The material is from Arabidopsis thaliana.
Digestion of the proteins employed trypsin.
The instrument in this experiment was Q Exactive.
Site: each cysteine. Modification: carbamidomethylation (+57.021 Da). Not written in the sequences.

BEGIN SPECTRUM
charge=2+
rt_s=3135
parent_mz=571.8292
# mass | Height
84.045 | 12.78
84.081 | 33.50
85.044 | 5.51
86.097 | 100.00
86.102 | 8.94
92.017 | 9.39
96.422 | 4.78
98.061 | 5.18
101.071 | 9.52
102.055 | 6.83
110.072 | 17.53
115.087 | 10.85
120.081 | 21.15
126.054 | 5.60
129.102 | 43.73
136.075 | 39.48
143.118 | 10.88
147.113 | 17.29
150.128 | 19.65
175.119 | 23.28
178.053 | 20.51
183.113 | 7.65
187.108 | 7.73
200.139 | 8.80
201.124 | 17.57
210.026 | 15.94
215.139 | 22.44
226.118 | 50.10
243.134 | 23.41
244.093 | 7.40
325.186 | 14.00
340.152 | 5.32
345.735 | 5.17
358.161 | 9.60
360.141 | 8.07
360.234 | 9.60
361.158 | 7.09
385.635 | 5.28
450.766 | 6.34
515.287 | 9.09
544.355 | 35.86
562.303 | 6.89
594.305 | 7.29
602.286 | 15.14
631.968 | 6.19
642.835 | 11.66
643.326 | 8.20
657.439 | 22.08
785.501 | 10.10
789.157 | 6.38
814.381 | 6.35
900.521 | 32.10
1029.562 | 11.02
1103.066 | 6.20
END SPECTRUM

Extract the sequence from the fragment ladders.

At charge 2+, a precursor m/z of 571.8292 gives a neutral mass of 1141.644 Da.

y series, read from the C-terminus, beginning at water plus a proton (19.018):
y1 175.119: +156.101 = R
y3 360.234: +185.115 = a gap that could be G + K
y5 544.355: +184.121 = a gap that could be A + L/I
y6 657.439: +113.084 = L/I
y7 785.501: +128.062 = Q
y8 900.521: +115.020 = D
y9 1029.562: +129.041 = E
Gap between the last y ion and the whole peptide (MH+): 113.09 = L/I

b series (read from the N-terminus; start 1.007, a proton):
b2 243.134: +242.127 = a gap that could be E + L/I, or K + N
b3 358.161: +115.027 = D

Reading, N- to C-terminus: LEDQL{184.121}{185.115}R (unresolved stretches are given as masses). I and L are not distinguished.

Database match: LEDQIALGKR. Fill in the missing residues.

The gap of 184.121 is AL, calculated 184.121.
The gap of 185.115 is GK, calculated 185.116.
The peptide's calculated mass is 1141.646 Da.

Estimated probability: 99%
Interpreted peaks: 84.045: immonium E-H2O, 84.081: immonium K-NH3, 86.097: immonium L/I, 101.071: immonium Q, 102.055: immonium E, 175.119: y(1), 215.139: a(2), 243.134: b(2), 340.152: b(3)-H2O, 358.161: b(3), 360.234: y(3), 450.766: y(8)^2+, 515.287: y(9)^2+, 544.355: y(5), 657.439: y(6), 785.501: y(7), 900.521: y(8), 1029.562: y(9)